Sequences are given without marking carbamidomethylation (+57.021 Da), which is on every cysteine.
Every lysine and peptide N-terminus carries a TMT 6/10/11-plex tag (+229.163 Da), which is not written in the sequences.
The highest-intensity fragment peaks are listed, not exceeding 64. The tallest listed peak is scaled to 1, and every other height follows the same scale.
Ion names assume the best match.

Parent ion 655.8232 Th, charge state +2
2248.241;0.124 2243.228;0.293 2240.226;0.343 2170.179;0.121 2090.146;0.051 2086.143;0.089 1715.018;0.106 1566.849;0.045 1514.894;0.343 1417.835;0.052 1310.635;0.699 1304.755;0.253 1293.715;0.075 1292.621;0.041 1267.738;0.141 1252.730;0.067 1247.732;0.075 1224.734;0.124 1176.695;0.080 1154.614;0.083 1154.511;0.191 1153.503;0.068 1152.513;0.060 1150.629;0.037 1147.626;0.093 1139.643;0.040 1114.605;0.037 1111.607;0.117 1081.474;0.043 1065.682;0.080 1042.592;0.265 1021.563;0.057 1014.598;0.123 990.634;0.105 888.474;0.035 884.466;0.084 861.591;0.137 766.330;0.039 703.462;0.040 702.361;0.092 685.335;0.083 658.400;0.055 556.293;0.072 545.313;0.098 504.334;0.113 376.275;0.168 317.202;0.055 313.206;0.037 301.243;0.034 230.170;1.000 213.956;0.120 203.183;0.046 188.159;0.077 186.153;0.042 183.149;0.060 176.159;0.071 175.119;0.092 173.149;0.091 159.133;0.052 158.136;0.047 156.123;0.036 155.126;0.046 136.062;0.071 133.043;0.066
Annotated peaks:
m/z 175.119: y1 +R
m/z 766.330: y6
m/z 317.202: b1 +S
m/z 545.313: b3 +VE
m/z 658.400: b4 +L
m/z 1310.635: precursor
m/z 133.043: immonium C(cam)
m/z 230.170: cleaved tag
Ranking:
1. SVELCCASR: 90%
Elemental formula: C49[13C]4H92N15[15N]O18S2
Error: -0.2 ppm
Matched intensity: 28%
Bond coverage: 4 of 8
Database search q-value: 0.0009
Source protein: Centrosomal protein of 170 kDa protein B (CEP170B, Q9Y4F5)
Position in protein: 1199-1207
Taxon: Homo sapiens
Neutral mass: 1309.632 Da
Order not shown by the fragments: V2-E3, C5-S8

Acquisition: The sample under study is from Homo sapiens. Experimental condition: material: esophageal biopsy; multiplexed: Barrett's esophagus, paired adjacent normal and non-Barrett's control biopsies. Digested with trypsin. Spectra were acquired on Q Exactive HF-X. These are deconvoluted peaks, so an ion of higher charge, the precursor included, can appear at its 1+ m/z.